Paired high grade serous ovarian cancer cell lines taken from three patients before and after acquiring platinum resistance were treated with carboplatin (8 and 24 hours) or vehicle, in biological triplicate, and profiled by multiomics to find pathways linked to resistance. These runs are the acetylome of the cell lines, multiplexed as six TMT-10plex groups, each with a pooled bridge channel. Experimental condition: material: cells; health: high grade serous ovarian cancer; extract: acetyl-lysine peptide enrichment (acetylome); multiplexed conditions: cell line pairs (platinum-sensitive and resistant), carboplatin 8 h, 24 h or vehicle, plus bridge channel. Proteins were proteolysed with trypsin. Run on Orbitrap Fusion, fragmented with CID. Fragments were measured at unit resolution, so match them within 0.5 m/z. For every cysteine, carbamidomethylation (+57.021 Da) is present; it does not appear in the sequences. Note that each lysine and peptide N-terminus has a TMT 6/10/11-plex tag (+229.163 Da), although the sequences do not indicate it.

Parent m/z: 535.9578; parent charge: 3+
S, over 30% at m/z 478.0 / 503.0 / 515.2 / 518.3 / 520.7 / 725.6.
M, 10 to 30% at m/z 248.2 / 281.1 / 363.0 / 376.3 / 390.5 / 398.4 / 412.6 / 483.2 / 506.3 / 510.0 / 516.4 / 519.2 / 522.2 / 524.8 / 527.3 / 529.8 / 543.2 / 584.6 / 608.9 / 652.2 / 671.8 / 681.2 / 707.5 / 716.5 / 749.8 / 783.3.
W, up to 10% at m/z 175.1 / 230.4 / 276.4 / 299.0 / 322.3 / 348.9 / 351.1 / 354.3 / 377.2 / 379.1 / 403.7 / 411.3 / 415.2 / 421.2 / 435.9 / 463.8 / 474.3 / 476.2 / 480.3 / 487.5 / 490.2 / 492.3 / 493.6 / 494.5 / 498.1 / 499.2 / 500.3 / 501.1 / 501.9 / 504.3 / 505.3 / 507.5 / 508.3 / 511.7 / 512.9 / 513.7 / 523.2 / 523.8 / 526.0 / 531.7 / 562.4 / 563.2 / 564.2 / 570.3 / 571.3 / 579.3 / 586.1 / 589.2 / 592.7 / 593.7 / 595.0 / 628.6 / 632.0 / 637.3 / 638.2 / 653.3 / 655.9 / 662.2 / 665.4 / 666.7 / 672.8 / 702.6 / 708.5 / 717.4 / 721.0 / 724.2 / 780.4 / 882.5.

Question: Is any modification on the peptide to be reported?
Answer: No modifications to list.

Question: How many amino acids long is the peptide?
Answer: Length: 12 residues.

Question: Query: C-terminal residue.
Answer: Arginine, written R.

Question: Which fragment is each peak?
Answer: y1 = 175.1 | b4²⁺ = 363.0 | b5²⁺ = 412.6 | b6²⁺ = 478.0 | b2 = 483.2 | b7²⁺ = 543.2 | b8²⁺ = 608.9 | y6 = 652.2 | y6 isotope = 653.3 | b10-H2O²⁺ = 671.8 | b10²⁺ = 681.2 | b11-H2O²⁺ or b4-NH3 = 707.5 | b11²⁺ = 716.5 | y7 = 783.3 | y8 = 882.5

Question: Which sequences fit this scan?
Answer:
1. RPIQVMMMGSAR	near certain

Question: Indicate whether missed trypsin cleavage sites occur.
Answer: No site was missed.